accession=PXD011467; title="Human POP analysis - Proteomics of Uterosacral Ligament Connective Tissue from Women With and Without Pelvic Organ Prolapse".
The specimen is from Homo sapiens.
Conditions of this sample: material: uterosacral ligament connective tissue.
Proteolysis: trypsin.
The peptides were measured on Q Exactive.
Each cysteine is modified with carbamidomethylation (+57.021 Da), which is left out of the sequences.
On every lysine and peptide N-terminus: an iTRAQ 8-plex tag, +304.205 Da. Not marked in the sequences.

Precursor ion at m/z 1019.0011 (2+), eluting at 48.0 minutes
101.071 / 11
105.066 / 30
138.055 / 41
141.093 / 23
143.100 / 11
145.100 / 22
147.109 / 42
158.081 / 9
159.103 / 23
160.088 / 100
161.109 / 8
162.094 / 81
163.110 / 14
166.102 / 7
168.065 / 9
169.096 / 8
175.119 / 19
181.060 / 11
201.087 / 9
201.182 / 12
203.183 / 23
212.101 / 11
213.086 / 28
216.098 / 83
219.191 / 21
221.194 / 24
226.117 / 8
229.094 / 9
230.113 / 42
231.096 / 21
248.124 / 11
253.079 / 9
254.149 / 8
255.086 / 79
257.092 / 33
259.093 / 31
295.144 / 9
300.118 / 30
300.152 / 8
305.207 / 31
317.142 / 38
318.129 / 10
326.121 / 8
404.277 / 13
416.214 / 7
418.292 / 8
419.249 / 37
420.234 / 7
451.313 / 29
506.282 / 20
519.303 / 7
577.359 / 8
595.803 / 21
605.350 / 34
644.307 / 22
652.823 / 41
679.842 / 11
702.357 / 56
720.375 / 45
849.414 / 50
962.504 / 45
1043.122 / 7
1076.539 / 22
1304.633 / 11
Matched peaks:
ion	m/z
imm. Q	101.07
y2-H2O	230.11
y2-NH3	231.10
y2	248.12
int. VEA	300.15
whole tag	305.21
y3-H2O	317.14
y3-NH3	318.13
y4-H2O	416.21
b1	419.25
b2	506.28
a3	577.36
b3	605.35
b4-H2O	702.36
b4	720.38
b5	849.41
b6	962.50
b7	1076.54
b9	1304.63
Ranking: {"NSVDELNNNVEAVSQT": "99%"}
Modifications: only the fixed ones
Chemical formula: C76[13C]7H137N24[15N]O34
Organism: Homo sapiens
Termini: one end was not made by the enzyme
Residues whose order the peaks leave open: V10-S14, Q15-T16